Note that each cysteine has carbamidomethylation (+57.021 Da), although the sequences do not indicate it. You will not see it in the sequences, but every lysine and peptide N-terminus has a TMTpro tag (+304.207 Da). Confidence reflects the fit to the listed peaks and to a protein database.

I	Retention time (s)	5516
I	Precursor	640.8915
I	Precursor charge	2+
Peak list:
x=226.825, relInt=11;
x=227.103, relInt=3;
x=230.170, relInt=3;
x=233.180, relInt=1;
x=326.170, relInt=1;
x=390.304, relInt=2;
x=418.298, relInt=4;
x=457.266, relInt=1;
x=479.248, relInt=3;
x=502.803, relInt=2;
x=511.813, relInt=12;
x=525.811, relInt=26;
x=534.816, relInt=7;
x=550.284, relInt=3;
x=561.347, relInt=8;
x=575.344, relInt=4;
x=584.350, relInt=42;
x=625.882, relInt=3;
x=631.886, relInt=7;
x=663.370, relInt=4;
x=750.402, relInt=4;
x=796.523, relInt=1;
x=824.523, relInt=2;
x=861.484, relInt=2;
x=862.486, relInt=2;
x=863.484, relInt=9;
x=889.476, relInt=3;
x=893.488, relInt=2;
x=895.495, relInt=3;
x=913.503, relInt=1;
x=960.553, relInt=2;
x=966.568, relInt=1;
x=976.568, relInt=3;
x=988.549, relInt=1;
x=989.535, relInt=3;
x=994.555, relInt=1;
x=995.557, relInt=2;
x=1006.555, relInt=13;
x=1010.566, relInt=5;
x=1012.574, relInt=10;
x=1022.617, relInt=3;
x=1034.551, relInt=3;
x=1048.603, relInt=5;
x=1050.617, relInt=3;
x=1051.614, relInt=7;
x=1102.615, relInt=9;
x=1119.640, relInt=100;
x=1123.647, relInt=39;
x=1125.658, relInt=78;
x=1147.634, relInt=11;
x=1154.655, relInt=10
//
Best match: IISLAPEVL with a sodium ion in place of a proton (+21.982 Da); the site is not settled
Estimated probability: 40%
Alternatives: none
Peak identities: a1+ 390.304 | b1+ 418.298 | y4+ 479.248 | y5+ 550.284 | p-H2O++ 631.886 | y6+ 663.370 | y7+ 750.402 | y8+ 863.484 | a7+ 1022.617 | b7+ 1050.617

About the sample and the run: For digestion, trypsin was used. What were the spectra measured on? Orbitrap Fusion Lumos.